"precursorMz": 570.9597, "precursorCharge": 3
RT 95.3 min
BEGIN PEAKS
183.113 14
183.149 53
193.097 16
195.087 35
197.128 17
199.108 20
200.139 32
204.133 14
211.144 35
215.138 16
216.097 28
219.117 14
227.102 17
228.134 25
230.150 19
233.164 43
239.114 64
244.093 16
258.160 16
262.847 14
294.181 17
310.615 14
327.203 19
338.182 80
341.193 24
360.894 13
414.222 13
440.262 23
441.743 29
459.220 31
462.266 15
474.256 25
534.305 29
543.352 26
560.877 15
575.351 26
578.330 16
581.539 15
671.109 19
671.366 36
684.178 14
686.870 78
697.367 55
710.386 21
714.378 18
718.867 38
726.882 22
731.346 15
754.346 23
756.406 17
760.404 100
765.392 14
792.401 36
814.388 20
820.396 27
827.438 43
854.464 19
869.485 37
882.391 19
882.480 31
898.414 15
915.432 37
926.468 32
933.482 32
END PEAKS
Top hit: THVPVYVTENMVGHK (very strong)
Modified residues: none
Theoretical neutral mass: 1709.8559 Da
Cleavages seen: 8 of 14
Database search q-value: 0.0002
Protein: Small ribosomal subunit protein uS19 (rpsS, Q8KAH6)
Location: 56-70
Species: Chlorobaculum tepidum
Stretches of unproven order: T1-H2, P4-V5, E9-M11, G13-K15
Assigned peaks:
* 239.114 = b(2)
* 338.182 = b(3)
* 341.193 = y(3)
* 440.262 = y(4)
* 534.305 = b(5)
* 697.367 = b(6)
* 814.388 = y(7)
* 898.414 = y(8)-NH3
* 915.432 = y(8)

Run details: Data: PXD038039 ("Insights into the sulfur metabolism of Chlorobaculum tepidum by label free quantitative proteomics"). The analysed material came from Chlorobaculum tepidum TLS. Recorded for this sample: material: whole cell lysate; time: 40 hours post incubation. Digestion enzyme: trypsin. Which fragmentation method? HCD.